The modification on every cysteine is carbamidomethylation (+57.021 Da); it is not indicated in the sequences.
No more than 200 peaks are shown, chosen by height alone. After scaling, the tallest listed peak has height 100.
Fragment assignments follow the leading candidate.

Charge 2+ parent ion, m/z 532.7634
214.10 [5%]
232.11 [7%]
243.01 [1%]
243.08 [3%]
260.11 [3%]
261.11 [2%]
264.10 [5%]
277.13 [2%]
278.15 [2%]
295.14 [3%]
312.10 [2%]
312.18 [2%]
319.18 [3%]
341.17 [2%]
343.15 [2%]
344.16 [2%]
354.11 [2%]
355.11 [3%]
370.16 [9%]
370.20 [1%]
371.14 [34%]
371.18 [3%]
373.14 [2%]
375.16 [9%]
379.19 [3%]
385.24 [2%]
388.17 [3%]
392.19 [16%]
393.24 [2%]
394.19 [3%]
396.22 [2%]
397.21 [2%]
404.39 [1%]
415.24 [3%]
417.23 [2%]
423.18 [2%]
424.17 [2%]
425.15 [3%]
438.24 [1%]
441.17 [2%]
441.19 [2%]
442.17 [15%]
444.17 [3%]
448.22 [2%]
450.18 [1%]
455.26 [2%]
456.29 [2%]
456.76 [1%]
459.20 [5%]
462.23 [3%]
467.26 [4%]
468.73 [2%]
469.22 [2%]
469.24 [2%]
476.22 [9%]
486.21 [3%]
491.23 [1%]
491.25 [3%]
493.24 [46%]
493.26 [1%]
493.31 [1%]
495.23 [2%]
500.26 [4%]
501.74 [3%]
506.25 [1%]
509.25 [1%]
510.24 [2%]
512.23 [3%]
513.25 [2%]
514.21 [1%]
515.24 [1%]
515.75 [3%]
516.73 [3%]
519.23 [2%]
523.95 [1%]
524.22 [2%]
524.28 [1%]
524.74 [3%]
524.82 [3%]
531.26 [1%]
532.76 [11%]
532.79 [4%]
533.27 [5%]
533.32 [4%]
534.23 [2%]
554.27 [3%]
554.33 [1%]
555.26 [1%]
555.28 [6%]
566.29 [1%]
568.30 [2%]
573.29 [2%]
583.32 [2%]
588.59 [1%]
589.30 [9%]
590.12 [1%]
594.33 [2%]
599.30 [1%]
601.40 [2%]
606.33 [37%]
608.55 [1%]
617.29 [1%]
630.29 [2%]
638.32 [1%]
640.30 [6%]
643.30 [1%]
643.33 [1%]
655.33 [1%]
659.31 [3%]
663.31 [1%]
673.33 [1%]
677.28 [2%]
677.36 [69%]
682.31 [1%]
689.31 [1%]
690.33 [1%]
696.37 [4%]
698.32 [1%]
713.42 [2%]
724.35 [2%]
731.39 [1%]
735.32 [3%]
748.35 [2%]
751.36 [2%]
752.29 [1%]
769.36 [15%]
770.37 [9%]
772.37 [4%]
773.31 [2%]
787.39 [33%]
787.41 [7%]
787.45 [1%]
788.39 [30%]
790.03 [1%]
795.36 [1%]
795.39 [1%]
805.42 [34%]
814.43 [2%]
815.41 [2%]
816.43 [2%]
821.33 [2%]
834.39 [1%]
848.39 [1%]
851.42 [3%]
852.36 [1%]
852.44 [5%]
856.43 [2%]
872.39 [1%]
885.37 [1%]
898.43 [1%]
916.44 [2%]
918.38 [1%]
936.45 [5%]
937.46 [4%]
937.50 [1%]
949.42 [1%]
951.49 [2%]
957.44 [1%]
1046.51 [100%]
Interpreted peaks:
- 232.11: a2
- 243.08: b2-NH3
- 278.15: y2
- 370.16: b3-H2O
- 371.14: b3-NH3
- 375.16: y3-NH3
- 388.17: b3
- 392.19: y3
- 441.19: b4-H2O
- 442.17: b4-NH3
- 459.20: b4
- 468.73: y8++
- 469.24: y8++ M+1
- 476.22: y4-NH3
- 493.24: y4
- 532.76: precursor++
- 533.27: precursor++ M+1
- 554.27: b5-H2O
- 555.26: b5-NH3
- 589.30: y5-NH3
- 606.33: y5
- 655.33: b6-H2O
- 673.33: b6
- 677.36: y6
- 769.36: b7-H2O
- 770.37: b7-H2O M+1
- 787.41: y7-H2O
- 805.42: y7
- 936.45: y8
- 937.46: y8 M+1
Call: QMQALTNMK
Probability: 99%
Other contenders: none
Chemical formula: C43H77N13O14S2
Theoretical neutral mass: 1063.5154 Da
Explained intensity: 47%
Bonds covered: 7 of 8
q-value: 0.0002
Protein: Prepilin-type N-terminal cleavage/methylation domain-containing protein (Amuc_0394, B2UNC1)
Protein positions: 46-54
Taxon: Akkermansia muciniphila
Peptide ends: one end was not made by the enzyme

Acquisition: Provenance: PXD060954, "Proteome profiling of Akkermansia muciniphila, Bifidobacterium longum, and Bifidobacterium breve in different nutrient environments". The sample was taken from Akkermansia muciniphila ATCC BAA-835. Conditions of this sample: strain: ATCC BAA-835; treatment: monoculture; medium: BHI base medium; material: cell pellet; time: 24 h. Protease: trypsin. Measurements were performed with timsTOF Pro as the instrument.